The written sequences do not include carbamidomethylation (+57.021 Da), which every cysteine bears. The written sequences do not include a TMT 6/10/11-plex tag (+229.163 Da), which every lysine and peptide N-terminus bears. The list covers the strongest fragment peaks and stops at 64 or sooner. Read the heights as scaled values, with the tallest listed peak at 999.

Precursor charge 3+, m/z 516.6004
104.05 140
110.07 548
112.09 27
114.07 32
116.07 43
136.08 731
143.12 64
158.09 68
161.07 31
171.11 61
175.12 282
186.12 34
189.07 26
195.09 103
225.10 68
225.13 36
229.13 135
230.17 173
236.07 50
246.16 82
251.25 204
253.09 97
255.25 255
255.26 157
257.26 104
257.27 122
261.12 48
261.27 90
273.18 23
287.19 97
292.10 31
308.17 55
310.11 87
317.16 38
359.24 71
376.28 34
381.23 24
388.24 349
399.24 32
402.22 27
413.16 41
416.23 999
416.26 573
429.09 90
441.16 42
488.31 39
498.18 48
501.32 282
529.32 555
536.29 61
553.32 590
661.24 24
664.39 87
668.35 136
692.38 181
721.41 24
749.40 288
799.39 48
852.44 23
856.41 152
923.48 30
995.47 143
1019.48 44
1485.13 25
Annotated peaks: 104.05 -> M immonium; 110.07 -> H immonium; 112.09 -> R-NH3 immonium; 136.08 -> Y immonium; 143.12 -> GI-CO internal; 158.09 -> y1-NH3; 161.07 -> GM-CO internal; 171.11 -> GI internal; 175.12 -> y1; 189.07 -> GM internal; 195.09 -> HG internal; 225.10 -> DH-CO internal; 229.13 -> y2-NH3; 230.17 -> cleaved tag; 246.16 -> y2; 253.09 -> DH internal; 287.19 -> b1; 308.17 -> HGI internal; 310.11 -> DHG internal; 359.24 -> y3; 388.24 -> a2; 399.24 -> y4-NH3; 416.23 -> b2; 416.26 -> y4; 441.16 -> GMDH internal; 501.32 -> a3; 529.32 -> b3; 536.29 -> y5-NH3; 553.32 -> y5; 664.39 -> a4; 668.35 -> y6; 692.38 -> b4; 721.41 -> a5; 749.40 -> b5; 799.39 -> y7; 856.41 -> y8; 995.47 -> b7; 1019.48 -> y9
Candidate: GEIYGMDHGIAR, probability 99%
Modified residues: only the fixed ones
Molecular formula: C64[13C]4H107N18[15N]O20S
Calculated monoisotopic mass: 1546.7765 Da
Precursor error: +1.9 ppm
Species: Cyprinodon variegatus
Residues whose order the peaks leave open: none

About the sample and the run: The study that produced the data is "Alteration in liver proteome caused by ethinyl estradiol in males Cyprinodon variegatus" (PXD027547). The sample is from Cyprinodon variegatus. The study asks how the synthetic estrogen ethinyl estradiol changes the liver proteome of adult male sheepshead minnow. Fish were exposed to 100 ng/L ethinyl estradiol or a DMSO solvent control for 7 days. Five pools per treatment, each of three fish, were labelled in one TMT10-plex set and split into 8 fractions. Conditions of this sample: run type: fraction series; material: liver; sex: male; TMT mix: 5 ethinyl estradiol 100 ng/L pools and 5 solvent control (DMSO) pools; time: 7 days exposure. The digest was prepared with trypsin. These spectra were measured on LTQ Orbitrap Elite.